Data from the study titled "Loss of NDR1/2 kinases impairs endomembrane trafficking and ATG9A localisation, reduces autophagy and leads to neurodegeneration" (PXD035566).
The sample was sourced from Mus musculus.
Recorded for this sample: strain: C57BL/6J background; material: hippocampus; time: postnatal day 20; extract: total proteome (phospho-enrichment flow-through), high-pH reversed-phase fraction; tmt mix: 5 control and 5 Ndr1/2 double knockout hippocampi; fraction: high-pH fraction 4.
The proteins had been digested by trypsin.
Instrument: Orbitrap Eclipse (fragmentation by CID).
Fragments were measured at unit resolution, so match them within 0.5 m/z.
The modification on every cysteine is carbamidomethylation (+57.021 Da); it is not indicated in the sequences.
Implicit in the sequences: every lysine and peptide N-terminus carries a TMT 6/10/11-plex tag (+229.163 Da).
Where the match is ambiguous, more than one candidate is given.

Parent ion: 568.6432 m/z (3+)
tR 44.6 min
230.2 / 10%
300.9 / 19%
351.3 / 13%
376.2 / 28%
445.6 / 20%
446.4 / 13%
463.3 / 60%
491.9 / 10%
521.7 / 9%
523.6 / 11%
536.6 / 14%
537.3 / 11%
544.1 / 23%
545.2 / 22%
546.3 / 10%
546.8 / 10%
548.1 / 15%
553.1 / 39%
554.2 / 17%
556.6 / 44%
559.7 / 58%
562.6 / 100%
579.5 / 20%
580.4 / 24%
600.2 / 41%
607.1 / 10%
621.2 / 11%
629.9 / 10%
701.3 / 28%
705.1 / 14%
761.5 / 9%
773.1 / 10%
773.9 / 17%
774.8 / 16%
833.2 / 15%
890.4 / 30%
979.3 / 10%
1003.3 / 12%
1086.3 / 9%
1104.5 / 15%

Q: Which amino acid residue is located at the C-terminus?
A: Lysine (K).

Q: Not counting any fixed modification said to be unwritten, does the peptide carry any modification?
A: No modifications to list.

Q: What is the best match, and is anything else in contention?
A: TDCVQGLTHSK [0.98]

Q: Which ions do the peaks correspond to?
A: 351.3 = y4++, 376.2 = y1, 445.6 = b6++, 463.3 = y2, 553.1 = b8++, 562.6 = precursor-H2O+++, 600.2 = y3, 629.9 = y9++, 701.3 = y4, 890.4 = b6, 1003.3 = b7, 1104.5 = b8